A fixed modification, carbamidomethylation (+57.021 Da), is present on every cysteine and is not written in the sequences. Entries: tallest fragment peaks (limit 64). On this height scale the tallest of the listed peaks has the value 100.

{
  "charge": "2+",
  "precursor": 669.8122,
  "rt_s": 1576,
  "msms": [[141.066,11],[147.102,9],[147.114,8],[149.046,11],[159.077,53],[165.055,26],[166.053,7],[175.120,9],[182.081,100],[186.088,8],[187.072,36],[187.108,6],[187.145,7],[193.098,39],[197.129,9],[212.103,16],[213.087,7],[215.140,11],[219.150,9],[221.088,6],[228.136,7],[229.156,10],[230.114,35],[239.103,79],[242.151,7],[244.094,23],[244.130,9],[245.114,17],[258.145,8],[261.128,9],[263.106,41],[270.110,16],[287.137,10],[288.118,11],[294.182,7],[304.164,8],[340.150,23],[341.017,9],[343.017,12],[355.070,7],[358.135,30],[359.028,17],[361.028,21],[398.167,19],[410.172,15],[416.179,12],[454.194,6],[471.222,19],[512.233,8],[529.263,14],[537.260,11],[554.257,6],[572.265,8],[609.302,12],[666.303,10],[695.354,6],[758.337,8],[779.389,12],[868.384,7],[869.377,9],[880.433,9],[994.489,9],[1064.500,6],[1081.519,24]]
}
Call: GETQINDQLTGY - 99%
Precursor error: -0.1 ppm
Matched intensity: 42%
Cleavages seen: 8 of 11
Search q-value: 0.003
Precursor neutral mass: 1337.610 Da
Fragment annotation:
159.077 a2
182.081 y1
187.072 b2
239.103 y2
270.110 b3-H2O
288.118 b3
340.150 y3
358.135 NDQ internal
398.167 b4-H2O
416.179 b4
471.222 QIND internal
512.233 b5-NH3
529.263 b5
758.337 b7
868.384 b8-H2O

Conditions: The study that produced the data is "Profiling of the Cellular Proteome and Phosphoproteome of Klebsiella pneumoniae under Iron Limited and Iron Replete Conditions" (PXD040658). Sample: Escherichia coli. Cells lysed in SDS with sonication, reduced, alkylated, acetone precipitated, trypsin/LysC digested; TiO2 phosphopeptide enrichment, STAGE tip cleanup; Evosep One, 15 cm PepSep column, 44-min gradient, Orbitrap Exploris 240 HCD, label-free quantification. Conditions of this sample: strain: ATCC 700721; material: cells; treatment: iron replete (10 µM FeSO4); medium: M9 minimal medium; extract: phosphopeptide enrichment (TiO2). The proteins had been digested by trypsin. Fragment spectra were generated by HCD and measured on Orbitrap Exploris 240.